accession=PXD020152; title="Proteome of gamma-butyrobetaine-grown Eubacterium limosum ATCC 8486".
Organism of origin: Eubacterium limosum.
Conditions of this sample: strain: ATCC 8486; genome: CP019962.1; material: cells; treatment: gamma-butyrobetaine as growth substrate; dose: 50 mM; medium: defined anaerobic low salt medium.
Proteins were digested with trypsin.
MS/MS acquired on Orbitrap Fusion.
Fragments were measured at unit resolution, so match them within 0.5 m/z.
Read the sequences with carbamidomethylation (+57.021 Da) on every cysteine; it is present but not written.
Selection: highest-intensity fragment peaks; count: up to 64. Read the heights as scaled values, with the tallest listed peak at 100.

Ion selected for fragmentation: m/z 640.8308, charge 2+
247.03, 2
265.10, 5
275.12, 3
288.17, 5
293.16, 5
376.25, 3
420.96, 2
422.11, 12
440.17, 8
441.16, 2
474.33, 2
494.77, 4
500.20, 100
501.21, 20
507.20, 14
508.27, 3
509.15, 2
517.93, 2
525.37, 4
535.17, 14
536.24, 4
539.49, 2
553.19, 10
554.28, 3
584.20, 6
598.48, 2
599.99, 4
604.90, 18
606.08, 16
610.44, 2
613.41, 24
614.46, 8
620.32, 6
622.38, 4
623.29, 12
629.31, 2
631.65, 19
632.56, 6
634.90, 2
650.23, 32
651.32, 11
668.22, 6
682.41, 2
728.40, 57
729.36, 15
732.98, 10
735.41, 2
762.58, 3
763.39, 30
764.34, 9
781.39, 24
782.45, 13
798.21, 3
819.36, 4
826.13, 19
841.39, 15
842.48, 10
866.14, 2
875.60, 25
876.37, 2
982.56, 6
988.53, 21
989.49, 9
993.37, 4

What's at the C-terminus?
R (arginine).

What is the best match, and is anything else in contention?
EYFIDLPDLR
P(correct): 0.99

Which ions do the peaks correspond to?
265.10: a2, 275.12: b2-18, 288.17: y2, 293.16: b2, 422.11: b3-18, 440.17: b3, 441.16: b3 iso1, 494.77: y8(2+), 500.20: y4, 501.21: y4 iso1, 525.37: a4, 535.17: b4-18, 536.24: b4-18 iso1, 553.19: b4, 554.28: b4 iso1, 613.41: y5, 614.46: y5 iso1, 631.65: parent-18(2+), 650.23: b5-18, 651.32: b5-18 iso1, 668.22: b5, 728.40: y6, 729.36: y6 iso1, 763.39: b6-18, 764.34: b6-18 iso1, 781.39: b6, 782.45: b6 iso1, 841.39: y7, 842.48: y7 iso1, 988.53: y8, 989.49: y8 iso1, 993.37: b8

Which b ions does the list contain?
b2, b3, b4, b5, b6 and b8.

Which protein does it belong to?
Histidinol-phosphatase (B2M23_11910, A0AAC9QV27), residues 218 to 227 (shared; other genes: 1).

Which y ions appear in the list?
y2, y4, y5, y6, y7 and y8.